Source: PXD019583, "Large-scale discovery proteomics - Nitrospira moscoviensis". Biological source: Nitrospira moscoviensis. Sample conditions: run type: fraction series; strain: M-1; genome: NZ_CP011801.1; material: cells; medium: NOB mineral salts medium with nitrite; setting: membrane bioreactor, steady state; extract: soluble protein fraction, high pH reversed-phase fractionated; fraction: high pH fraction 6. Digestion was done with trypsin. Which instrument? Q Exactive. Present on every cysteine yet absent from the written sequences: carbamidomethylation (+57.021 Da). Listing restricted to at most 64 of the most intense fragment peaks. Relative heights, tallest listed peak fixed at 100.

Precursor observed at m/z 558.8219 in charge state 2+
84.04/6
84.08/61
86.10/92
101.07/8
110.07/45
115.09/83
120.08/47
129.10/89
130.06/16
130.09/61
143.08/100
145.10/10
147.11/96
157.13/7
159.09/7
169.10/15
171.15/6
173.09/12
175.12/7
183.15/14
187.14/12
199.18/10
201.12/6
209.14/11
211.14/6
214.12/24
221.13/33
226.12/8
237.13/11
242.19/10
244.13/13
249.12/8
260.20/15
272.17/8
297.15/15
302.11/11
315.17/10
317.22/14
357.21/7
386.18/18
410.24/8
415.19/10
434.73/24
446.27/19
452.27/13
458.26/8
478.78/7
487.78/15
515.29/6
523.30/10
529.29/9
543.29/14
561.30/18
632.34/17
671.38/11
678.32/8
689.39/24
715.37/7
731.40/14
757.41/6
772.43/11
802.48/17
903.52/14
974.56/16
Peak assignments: 147.11 y1+ +K, 260.20 y2+ +L, 446.27 y3+ +W, 561.30 y4+ +D, 689.39 y5+ +K, 802.48 y6+ +L, 903.52 y7+ +T, 452.27 y7++, 974.56 y8+ +A, 487.78 y8++, 523.30 y9++ +A, 143.08 b2+ +AA, 214.12 b3+ +A, 315.17 b4+ +T, 671.38 b7+ +LKD, 129.10 y1-H2O+, 130.09 y1-NH3+, 242.19 y2-H2O+, 543.29 y4-H2O+, 478.78 y8-H2O++, 297.15 b4-H2O+, 410.24 b5-H2O+, 115.09 a2+, 145.10 int AT-CO, 173.09 int AT, 244.13 int KD, 302.11 int DW, 357.21 int LKD, 415.19 int DWL, 458.26 int TLKD, 84.08 imm(K-NH3), 86.10 imm(L/I), 159.09 imm(W)
ID: AAATLKDWLK
Posterior probability: 99%
Lower-ranked matches: n/a
PTMs: none
Elemental formula: C52H85N13O14
Monoisotopic mass: 1115.6339 Da
Cleavages seen: 9 of 9
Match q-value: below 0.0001
From protein: DUF1015 domain-containing protein (NITMOv2_3738, A0A0K2GH05)
Position in protein: 69-78
Probably mixed in: TFHVWEGIK [z=2] - 249.12 b2+, 317.22 y3+, 386.18 b3+, 632.34 y5+, 731.40 y6+